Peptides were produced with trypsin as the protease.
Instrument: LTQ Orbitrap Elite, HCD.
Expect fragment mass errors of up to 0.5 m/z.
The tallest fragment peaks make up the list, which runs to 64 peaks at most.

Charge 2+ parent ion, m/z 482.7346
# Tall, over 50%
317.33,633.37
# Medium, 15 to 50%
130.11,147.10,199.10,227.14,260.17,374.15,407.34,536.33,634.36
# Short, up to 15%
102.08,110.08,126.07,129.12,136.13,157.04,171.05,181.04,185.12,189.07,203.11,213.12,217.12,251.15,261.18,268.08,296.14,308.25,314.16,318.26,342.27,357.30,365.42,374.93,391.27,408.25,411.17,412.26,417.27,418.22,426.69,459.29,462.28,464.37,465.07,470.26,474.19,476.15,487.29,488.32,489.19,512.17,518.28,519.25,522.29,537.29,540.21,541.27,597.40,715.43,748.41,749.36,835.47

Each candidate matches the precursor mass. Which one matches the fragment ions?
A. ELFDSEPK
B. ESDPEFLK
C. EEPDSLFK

Which one? B, ESDPEFLK. The b and y ion matches total 3 for A, 11 for B and 4 for C.

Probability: 99%
Fragment assignments: {"102.08": "a1", "129.12": "y1-H2O", "130.11": "y1-NH3", "147.10": "y1", "189.07": "a2", "199.10": "b2-H2O", "217.12": "b2", "260.17": "y2", "314.16": "b3-H2O", "317.33": "y5²⁺", "407.34": "y3", "408.25": "y3+i", "411.17": "b4-H2O", "412.26": "b4-H2O+i", "518.28": "y4-H2O", "536.33": "y4", "537.29": "y4+i", "540.21": "b5-H2O", "541.27": "b5-H2O+i", "633.37": "y5", "634.36": "y5+i", "748.41": "y6", "749.36": "y6+i", "835.47": "y7"}